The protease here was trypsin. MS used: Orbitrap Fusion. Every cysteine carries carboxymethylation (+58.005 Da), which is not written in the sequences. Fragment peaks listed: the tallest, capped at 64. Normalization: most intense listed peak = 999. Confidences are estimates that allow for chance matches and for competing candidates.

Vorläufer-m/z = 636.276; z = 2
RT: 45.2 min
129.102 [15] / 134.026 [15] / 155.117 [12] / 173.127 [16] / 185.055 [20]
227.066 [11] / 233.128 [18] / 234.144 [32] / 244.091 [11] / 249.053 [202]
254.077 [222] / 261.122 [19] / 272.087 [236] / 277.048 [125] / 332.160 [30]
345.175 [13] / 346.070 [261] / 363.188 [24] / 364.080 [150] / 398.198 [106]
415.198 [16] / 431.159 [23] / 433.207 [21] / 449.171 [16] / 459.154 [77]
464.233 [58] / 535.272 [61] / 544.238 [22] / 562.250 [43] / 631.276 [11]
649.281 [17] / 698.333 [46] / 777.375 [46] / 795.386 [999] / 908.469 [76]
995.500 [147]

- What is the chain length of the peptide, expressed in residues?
  The peptide has 11 residues.

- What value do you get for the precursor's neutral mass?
  It comes to 1270.537 Da, via (m/z − 1.00728) × 2.

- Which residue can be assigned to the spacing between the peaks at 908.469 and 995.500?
  Observed 87.031, residue mass 87.032, matched to serine (S).

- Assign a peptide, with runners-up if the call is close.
  DCSLPYATESK [0.99]

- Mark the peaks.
  234.14 -> y2, 363.19 -> y3, 464.23 -> y4, 535.27 -> y5, 698.33 -> y6, 795.39 -> y7, 398.20 -> y7(2+), 908.47 -> y8, 995.50 -> y9, 277.05 -> b2, 364.08 -> b3, 129.10 -> y1-H2O, 345.18 -> y3-H2O, 777.38 -> y7-H2O, 346.07 -> b3-H2O, 459.15 -> b4-H2O, 249.05 -> a2, 233.13 -> PY-CO internal, 261.12 -> PY internal, 332.16 -> PYA internal, 433.21 -> PYAT internal, 562.25 -> PYATE internal, 649.28 -> PYATES internal

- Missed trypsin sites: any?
  The peptide contains none.

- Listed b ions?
  b2 and b3.